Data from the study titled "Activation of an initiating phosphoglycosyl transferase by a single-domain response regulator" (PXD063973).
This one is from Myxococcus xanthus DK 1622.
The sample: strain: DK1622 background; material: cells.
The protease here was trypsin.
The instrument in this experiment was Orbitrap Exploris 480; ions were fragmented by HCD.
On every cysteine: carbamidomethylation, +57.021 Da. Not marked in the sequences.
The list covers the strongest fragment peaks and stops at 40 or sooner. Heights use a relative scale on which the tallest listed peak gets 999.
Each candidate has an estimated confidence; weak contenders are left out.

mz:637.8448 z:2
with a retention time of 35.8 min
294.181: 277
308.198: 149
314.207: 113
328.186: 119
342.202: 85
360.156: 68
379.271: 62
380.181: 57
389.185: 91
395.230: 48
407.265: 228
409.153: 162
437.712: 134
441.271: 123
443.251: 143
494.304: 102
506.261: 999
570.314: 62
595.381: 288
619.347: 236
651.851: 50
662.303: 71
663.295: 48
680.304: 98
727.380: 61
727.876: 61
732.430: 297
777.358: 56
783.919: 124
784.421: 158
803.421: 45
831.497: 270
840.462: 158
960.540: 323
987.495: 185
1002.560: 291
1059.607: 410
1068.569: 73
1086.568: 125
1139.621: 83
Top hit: MNYLASPPLVVA, probability 0.90
Calculated monoisotopic mass: 1273.6740 Da
Mass error: +0.8 ppm
Backbone bonds with an ion: 5 of 11
Organism: Myxococcus xanthus
Neutral mass: 1273.675 Da
Order taken from the database: M1-Y3, L4-S6, P8-L9, V11-A12
Assignments: y6 = 595.381 | b3 = 409.153 | b6 = 680.304 | b7 = 777.358 | b9 = 987.495 | b10 = 1086.568